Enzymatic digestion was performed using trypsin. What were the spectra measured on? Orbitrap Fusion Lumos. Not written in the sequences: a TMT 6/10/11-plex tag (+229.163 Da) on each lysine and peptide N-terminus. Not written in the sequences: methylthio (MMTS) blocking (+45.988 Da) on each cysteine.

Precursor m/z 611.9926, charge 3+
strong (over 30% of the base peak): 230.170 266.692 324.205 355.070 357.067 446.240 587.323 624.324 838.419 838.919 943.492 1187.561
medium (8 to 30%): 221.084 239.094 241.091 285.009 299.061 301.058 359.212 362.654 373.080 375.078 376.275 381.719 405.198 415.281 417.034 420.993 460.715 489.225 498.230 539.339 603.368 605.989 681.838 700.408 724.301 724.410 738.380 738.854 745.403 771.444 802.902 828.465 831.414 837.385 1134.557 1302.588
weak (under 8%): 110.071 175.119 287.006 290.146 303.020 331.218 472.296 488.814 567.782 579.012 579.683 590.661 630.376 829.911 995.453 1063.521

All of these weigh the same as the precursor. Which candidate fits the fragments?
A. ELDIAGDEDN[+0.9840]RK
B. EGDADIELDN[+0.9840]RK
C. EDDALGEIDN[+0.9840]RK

Selected: A, ELDIAGDEDN[+0.9840]RK.

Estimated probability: 99%
Annotation: 230.170 -> tag ion, 266.692 -> y_2++, 324.205 -> y_3++, 331.218 -> a_1, 359.212 -> b_1, 376.275 -> y_1, 381.719 -> y_4++, 446.240 -> y_5++, 472.296 -> b_2, 567.782 -> y_8++, 587.323 -> b_3, 605.989 -> p-H2O+++, 624.324 -> y_9++, 630.376 -> y_3-NH3, 681.838 -> y_10++, 700.408 -> b_4, 738.380 -> y_11++, 745.403 -> y_4-NH3, 771.444 -> b_5, 828.465 -> b_6, 943.492 -> b_7, 1063.521 -> y_7, 1134.557 -> y_8, 1187.561 -> b_9, 1302.588 -> b_10